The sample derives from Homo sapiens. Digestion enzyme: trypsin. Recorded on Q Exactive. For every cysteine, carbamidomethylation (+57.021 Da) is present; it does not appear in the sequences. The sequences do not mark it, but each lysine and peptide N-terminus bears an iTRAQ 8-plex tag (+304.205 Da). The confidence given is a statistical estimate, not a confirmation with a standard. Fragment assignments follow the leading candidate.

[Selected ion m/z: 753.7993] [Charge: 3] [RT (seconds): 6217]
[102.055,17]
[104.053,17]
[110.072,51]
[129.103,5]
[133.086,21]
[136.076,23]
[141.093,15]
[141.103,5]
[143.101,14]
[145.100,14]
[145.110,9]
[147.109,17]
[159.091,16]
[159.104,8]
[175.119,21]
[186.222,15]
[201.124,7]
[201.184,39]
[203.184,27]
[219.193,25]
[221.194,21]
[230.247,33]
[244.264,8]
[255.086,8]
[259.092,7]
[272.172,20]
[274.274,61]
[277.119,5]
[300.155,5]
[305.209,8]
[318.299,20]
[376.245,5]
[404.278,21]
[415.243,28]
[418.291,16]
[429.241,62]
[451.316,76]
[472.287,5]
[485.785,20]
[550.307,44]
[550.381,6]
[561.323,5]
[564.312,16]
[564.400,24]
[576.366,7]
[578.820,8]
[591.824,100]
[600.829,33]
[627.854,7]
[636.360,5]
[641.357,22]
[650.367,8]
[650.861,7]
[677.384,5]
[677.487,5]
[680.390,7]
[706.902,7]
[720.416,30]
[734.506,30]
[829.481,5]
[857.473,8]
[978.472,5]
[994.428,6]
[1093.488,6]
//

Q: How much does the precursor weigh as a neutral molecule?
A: A neutral mass of 2258.376 Da follows from (m/z − 1.00728) × 3.

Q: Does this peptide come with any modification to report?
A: No, none to report.

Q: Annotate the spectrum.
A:
- 451.316: y1 +K
- 564.400: y2 +L
- 677.487: y3 +L
- 734.506: y4 +G
- 576.366: b3 +SAL
- 720.416: b5 +SG
- 857.473: b6 +H
- 429.241: b6++
- 485.785: b7++ +L
- 550.307: b8++ +E
- 600.829: b9++ +T
- 650.367: b10++ +V
- 706.902: b11++ +I
- 591.824: b9-H2O++
- 641.357: b10-H2O++
- 829.481: a6
- 201.124: int. LS
- 102.055: imm. E
- 110.072: imm. H

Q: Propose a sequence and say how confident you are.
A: {"SALSGHLETVILGLLK": 0.99}

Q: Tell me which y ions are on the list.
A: y1, y2, y3 and y4.

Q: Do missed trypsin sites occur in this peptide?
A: None.